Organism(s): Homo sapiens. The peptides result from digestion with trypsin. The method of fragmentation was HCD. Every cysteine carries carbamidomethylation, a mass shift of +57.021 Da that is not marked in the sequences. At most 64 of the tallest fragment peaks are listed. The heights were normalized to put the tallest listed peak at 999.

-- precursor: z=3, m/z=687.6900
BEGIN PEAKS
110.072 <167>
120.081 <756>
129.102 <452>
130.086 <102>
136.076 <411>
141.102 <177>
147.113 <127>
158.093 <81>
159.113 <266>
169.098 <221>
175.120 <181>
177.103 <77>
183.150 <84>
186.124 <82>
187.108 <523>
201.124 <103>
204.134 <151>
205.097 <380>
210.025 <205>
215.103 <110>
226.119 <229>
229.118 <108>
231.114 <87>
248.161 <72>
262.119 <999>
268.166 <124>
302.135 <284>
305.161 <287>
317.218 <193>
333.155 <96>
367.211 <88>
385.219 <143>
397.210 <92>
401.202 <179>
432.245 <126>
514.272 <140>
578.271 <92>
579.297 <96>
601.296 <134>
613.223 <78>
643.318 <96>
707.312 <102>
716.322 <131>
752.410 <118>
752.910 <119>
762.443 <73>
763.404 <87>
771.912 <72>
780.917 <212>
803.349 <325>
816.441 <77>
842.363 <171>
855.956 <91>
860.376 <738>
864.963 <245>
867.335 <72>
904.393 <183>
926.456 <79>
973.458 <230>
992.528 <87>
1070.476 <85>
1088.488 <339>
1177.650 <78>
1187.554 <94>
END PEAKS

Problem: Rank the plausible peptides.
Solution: FGGAPAGPAGTGKTETTKDLGK - 99%

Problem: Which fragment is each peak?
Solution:
120.08 immonium F
129.10 y1-H2O
130.09 y1-NH3
147.11 y1
159.11 y3^2
177.10 a2
186.12 y2-H2O
187.11 y2-NH3
204.13 y2
205.10 b2
226.12 int GAP
262.12 b3
305.16 a4
317.22 y3
333.16 b4
432.25 y4
752.41 y15^2
752.91 y15^2 13C
762.44 y7
771.91 y16-H2O^2
780.92 y16^2
816.44 y17^2
855.96 y18-H2O^2
864.96 y18^2
992.53 y9
1177.65 y11
Probably mixed in: VSVDLGSDSEHTK, charge 2, m/z 687.33; its peaks: y2 248.16, y3 385.22, b4 401.20, y5 601.30, y6 716.32, y7 803.35, y8 860.38, y9 973.46, y10 1088.49, y11 1187.55